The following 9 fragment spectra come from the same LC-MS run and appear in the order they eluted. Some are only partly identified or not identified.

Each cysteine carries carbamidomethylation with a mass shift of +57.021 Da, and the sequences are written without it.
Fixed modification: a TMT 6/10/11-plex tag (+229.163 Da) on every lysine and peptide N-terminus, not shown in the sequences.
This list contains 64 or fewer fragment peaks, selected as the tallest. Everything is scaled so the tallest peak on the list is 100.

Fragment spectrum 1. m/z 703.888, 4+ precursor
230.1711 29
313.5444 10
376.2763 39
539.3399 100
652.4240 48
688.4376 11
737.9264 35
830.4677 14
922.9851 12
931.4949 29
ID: GTVKPQSGFNANSDAEVLYK
Assignment confidence: 0.90
Mods: only the fixed ones; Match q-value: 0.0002; Observed mass: 2811.523 Da
Fragment annotation:
mz,ion
376.2763,y1
539.3399,y2
652.4240,y3
737.9264,b10^2
830.4677,b12^2
931.4949,b14^2
922.9851,b14-17^2
230.1711,intact tag

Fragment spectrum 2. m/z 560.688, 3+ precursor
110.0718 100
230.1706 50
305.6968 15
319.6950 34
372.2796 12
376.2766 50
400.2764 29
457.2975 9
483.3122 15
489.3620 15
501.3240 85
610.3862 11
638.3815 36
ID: GITHILNAAAIK
Assignment confidence: 0.90
Mods: only the fixed ones; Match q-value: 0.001; Observed mass: 1679.042 Da
Fragment annotation:
mz,ion
376.2766,y1
489.3620,y2
400.2764,b2
501.3240,b3
638.3815,b4
319.6950,b4^2
483.3122,b3-18
372.2796,a2
610.3862,a4
110.0718,immonium H
230.1706,intact tag

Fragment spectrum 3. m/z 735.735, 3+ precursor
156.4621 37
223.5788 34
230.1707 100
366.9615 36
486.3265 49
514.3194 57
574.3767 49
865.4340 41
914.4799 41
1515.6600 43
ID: ANVPSESPAMIFGTPTK
Assignment confidence: 0.60
Observed mass: 2204.183 Da
Fragment annotation:
mz,ion
574.3767,y3
514.3194,b3
914.4799,b7
486.3265,a3
230.1707,intact tag

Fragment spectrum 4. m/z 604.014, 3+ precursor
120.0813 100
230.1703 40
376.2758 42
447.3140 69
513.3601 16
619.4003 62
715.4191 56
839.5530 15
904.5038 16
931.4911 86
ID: LGISDSEFLTAAK
Assignment confidence: 0.99
Mods: only the fixed ones; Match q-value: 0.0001; Observed mass: 1809.020 Da
Fragment annotation:
mz,ion
376.2758,y1
447.3140,y2
619.4003,y4
513.3601,b3
715.4191,b5
931.4911,b7
120.0813,immonium F
230.1703,intact tag

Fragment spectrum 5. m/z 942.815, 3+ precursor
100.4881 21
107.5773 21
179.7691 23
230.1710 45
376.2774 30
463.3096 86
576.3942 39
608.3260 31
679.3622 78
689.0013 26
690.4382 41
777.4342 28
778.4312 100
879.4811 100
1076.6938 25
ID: YSGAAVTPEEWESLCNLNISK
Assignment confidence: 0.90
Mods: only the fixed ones; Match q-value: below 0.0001; Observed mass: 2825.423 Da
Fragment annotation:
mz,ion
376.2774,y1
463.3096,y2
576.3942,y3
690.4382,y4
608.3260,b4
679.3622,b5
778.4312,b6
879.4811,b7
230.1710,intact tag

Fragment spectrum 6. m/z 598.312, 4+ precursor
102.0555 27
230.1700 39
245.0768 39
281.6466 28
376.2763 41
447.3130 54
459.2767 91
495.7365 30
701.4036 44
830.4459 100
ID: TQLEELEDELQAAEDAK
Assignment confidence: 0.90
Mods: only the fixed ones; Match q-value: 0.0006; Observed mass: 2389.219 Da
Fragment annotation:
mz,ion
376.2763,y1
447.3130,y2
459.2767,b2
701.4036,b4
830.4459,b5
245.0768,int. ED
102.0555,immonium E
230.1700,intact tag

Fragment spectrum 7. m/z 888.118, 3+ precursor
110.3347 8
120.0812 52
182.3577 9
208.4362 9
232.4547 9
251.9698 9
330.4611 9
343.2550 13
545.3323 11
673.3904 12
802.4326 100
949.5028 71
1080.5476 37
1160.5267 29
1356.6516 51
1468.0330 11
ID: LAMQEFMILPVGAQNFHEAMR
Assignment confidence: 0.90
Mods: only the fixed ones; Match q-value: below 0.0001; Observed mass: 2661.332 Da
Fragment annotation:
mz,ion
1160.5267,y10
1356.6516,y12
343.2550,b1
545.3323,b3
673.3904,b4
802.4326,b5
949.5028,b6
1080.5476,b7
120.0812,immonium F

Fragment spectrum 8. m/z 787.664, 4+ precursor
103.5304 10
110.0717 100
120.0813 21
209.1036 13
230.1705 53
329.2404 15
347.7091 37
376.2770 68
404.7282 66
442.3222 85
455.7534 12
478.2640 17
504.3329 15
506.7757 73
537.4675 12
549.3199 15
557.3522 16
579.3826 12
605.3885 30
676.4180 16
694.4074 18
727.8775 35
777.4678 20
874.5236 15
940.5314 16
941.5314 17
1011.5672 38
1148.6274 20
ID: VIHDNFGIEEALMTTVHAYTATQK
Assignment confidence: 0.99
Mods: only the fixed ones; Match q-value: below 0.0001; Observed mass: 3146.627 Da
Fragment annotation:
mz,ion
376.2770,y1
504.3329,y2
605.3885,y3
676.4180,y4
777.4678,y5
940.5314,y6
1011.5672,y7
1148.6274,y8
329.2404,b1
442.3222,b2
579.3826,b3
694.4074,b4
347.7091,b4^2
404.7282,b5^2
478.2640,b6^2
506.7757,b7^2
727.8775,b11^2
209.1036,int. HA
110.0717,immonium H
120.0813,immonium F
230.1705,intact tag
941.5314,y6 13C

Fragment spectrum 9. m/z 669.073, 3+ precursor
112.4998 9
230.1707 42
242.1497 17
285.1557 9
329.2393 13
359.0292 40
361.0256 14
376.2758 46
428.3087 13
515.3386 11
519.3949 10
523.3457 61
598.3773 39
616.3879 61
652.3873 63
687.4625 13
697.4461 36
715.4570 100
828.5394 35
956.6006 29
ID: VVSTVLQLGNIEFK
Assignment confidence: 0.99
Mods: only the fixed ones; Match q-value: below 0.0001; Observed mass: 2004.197 Da
Fragment annotation:
mz,ion
376.2758,y1
523.3457,y2
652.3873,y3
329.2393,b1
428.3087,b2
515.3386,b3
616.3879,b4
715.4570,b5
828.5394,b6
956.6006,b7
598.3773,b4-18
697.4461,b5-18
687.4625,a5
242.1497,int. LQ
285.1557,int. LGN
230.1707,intact tag

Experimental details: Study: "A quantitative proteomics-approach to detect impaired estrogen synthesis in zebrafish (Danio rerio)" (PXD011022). The sample was obtained from Danio rerio. Tissue homogenized in urea/thiourea/CHAPS/TEAB; TCEP reduction, iodoacetamide alkylation, overnight trypsin digestion; TMT-6plex labelling and pooling; nanoLC gradient 5–95% acetonitrile, data-dependent acquisition on Q Exactive. Peptides were produced with trypsin as the protease. Instrument for these spectra: Q Exactive.